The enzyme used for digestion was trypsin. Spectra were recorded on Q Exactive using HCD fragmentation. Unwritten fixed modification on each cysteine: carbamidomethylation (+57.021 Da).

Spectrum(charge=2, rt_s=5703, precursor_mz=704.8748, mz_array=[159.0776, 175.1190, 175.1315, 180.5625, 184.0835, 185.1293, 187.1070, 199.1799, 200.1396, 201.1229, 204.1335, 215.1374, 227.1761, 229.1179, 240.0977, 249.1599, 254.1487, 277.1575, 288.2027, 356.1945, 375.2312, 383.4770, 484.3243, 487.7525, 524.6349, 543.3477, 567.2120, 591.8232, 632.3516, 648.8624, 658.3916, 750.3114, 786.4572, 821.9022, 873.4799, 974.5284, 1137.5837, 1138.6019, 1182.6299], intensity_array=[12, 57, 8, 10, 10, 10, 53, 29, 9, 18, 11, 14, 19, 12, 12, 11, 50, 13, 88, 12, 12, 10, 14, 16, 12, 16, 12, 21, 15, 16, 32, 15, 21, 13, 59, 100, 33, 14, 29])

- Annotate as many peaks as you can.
  175.1190 -> y1+; 288.2027 -> y2+; 658.3916 -> y6+; 786.4572 -> y7+; 873.4799 -> y8+; 974.5284 -> y9+; 1137.5837 -> y10+; 159.0776 -> b2+; 254.1487 -> b3-H2O+; 201.1229 -> internal DI-CO; 215.1374 -> internal TL; 229.1179 -> internal DI; 249.1599 -> internal LY-CO; 277.1575 -> internal LY

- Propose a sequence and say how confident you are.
  GTLYTSQGVVDIR [very high, 99%]

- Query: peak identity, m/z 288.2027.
  The peak at m/z 288.2027 is y2+: the last 2 residues (IR), charge 1+.

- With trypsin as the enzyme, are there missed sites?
  Zero missed sites.

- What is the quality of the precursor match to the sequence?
  Using the theoretical m/z of 704.8752, one obtains an error of -0.5 ppm.

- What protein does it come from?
  Queuine tRNA-ribosyltransferase (tgt, O67331), residues 284 to 296.